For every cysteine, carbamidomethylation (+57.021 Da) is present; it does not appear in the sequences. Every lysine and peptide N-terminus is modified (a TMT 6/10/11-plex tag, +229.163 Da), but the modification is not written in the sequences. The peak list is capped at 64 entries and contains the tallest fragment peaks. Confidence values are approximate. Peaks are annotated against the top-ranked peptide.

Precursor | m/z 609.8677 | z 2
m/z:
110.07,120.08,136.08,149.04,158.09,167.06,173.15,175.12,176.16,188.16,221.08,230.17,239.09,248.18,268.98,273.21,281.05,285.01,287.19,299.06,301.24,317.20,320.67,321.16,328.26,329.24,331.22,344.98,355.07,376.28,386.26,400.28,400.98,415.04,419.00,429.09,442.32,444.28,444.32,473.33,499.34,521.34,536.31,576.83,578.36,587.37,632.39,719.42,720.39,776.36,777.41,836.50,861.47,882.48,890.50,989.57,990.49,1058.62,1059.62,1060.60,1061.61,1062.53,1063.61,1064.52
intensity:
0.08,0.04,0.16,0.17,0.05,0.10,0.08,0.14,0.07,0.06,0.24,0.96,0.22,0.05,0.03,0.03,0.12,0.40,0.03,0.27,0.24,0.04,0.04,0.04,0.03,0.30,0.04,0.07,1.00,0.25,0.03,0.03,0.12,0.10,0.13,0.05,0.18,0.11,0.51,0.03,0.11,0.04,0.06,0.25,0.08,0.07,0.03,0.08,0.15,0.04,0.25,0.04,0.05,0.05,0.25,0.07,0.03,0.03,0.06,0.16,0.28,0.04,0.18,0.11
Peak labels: 230.17 tag ion, 329.24 b1, 376.28 y1, 890.50 y6, 777.41 y5, 301.24 a1, 442.32 b2, 720.39 y4, 499.34 b3, 536.31 y2
Putative peptide: VLGPSCK (98%)
Mods: only the fixed ones | Elemental formula: C48[13C]8H97N11[15N]2O14S | Monoisotopic mass: 1217.7208 Da | From protein: Gamma-adducin (Add3, Q62847) | Protein's organism: Rattus norvegicus | Precursor neutral mass: 1217.721 Da

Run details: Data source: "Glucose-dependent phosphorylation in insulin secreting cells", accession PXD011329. Sample from Rattus norvegicus. Sample conditions: strain: INS-1E; material: cell lysate; medium: Krebs-Ringer bicarbonate HEPES buffer; multiplexed conditions: high glucose 16.7 mM and low glucose 2.5 mM at 5, 30 and 60 min. Digestion was done with trypsin. MS/MS acquired on LTQ Orbitrap Elite.